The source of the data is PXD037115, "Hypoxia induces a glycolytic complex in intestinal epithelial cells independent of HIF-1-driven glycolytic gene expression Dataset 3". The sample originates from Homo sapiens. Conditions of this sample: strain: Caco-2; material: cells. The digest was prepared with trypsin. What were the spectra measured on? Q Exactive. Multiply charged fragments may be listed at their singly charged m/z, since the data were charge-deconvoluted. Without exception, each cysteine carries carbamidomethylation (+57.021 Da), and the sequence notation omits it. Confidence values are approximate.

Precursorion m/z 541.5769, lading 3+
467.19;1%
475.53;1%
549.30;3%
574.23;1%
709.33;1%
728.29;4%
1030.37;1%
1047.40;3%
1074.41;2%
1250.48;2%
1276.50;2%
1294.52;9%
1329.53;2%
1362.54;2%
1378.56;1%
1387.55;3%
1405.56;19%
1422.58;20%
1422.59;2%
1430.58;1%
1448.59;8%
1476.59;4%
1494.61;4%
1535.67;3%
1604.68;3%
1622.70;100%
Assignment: SIQFVDWCPTGFK and a potassium ion in place of a proton (+37.956 Da), position not fixed by the fragments
How sure: 90%
Alternatives: none close
Observed mass: 1621.709 Da
Fragment matches: precursor+ 1622.70; y11-NH3+ 1405.56; y10+ 1294.52; a12+ 1448.59; b12+ 1476.59; b6+ 728.29; y12+ 1535.67; y5+ 549.30; b8+ 1074.41; y10-H2O+ 1276.50; b11+ 1329.53; y11+ 1422.59; y6+ 709.33; y9++ 574.23; y8-H2O+ 1030.37